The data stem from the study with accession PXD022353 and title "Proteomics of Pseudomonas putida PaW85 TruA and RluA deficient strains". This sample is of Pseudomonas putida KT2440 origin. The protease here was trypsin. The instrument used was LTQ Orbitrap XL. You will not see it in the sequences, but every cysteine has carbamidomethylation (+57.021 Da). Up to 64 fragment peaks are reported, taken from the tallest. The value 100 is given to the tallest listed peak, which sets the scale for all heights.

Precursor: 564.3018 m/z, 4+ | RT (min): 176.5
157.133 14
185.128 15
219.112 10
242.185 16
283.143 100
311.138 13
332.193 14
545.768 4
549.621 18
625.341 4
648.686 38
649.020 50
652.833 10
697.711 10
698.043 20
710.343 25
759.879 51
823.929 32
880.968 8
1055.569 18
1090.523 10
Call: YFALLKVDTINFDRPENAK
Confidence in the match: 90%
Modified residues: none; Molecular formula: C104H160N26O30; Calculated monoisotopic mass: 2253.1794 Da; Error: -0.6 ppm; Share of listed intensity explained: 94%; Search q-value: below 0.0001; Organism: Pseudomonas putida; Order not fixed by the main ion series: A3-L5, T9-I10, N11-E16, N17-K19
Fragment assignments:
  283.143 a2
  759.879 y13²⁺
  649.020 y17³⁺ iso1
  648.686 y17³⁺
  823.929 y14²⁺
  710.343 y12²⁺
  698.043 y18³⁺ iso1
  549.621 y14³⁺
  242.185 internal-LK
  185.128 internal-AL
  332.193 y3
  157.133 internal-AL-CO
  311.138 b2
  219.112 internal-FA
  697.711 y18³⁺
  652.833 y11²⁺
  1090.523 y9
  545.768 y9²⁺